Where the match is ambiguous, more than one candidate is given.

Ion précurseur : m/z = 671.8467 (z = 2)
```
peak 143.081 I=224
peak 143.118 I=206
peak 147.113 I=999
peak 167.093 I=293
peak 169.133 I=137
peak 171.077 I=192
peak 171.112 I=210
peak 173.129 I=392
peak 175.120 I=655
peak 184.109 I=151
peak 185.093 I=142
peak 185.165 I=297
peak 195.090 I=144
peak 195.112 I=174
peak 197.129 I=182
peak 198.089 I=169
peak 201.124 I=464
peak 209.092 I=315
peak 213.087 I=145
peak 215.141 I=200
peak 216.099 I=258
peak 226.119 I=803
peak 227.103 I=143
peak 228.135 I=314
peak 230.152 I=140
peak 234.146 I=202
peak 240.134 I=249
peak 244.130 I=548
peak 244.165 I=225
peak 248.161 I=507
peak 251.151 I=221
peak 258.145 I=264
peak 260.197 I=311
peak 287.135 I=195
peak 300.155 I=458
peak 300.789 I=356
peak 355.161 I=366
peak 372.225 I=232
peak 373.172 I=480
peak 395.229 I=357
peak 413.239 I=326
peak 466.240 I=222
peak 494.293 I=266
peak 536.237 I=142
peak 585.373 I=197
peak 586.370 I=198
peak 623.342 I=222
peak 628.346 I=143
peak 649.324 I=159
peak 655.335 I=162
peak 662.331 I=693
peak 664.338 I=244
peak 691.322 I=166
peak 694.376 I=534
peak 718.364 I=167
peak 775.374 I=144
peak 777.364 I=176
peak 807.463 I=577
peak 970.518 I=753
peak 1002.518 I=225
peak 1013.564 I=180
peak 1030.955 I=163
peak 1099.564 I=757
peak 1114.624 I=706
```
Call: DKEYLAEVFTK
Probability correct: 0.99
Formula: C62H95N13O20
Theoretical neutral mass: 1341.6816 Da
Error: -2.1 ppm
Protein match: ATP synthase subunit s, mitochondrial (Dmac2l, Q5XIM4)
Protein's organism: Rattus norvegicus
Order not shown by the fragments: D1-K2
Peaks accounted for:
147.113: y1
226.119: b2-H2O
227.103: b2-NH3
230.152: y2-H2O
244.130: b2
248.161: y2
300.155: internal AEV
355.161: b3-H2O
373.172: b3
395.229: y3
413.239: internal LAEV
494.293: y4
536.237: b4
623.342: y5
649.324: b5
694.376: y6
807.463: y7
970.518: y8
1099.564: y9

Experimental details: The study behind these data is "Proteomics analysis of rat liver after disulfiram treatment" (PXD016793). In terms of species, the sample is from Rattus norvegicus. Liver homogenized in sodium deoxycholate buffer, reduced/alkylated (TCEP, chloroacetamide), trypsin digested, SDB-RPS StageTip cleanup; nanoLC C18 120 min gradient, Q Exactive HF-X DDA top20 HCD positive mode; MaxQuant LFQ. Conditions of this sample: strain: Sprague-Dawley; material: liver; treatment: none (standard diet alone); dose: 0 mg/kg body weight; medium: standard diet; time: 12 weeks. The digestion used trypsin. Ion dissociation was performed by HCD.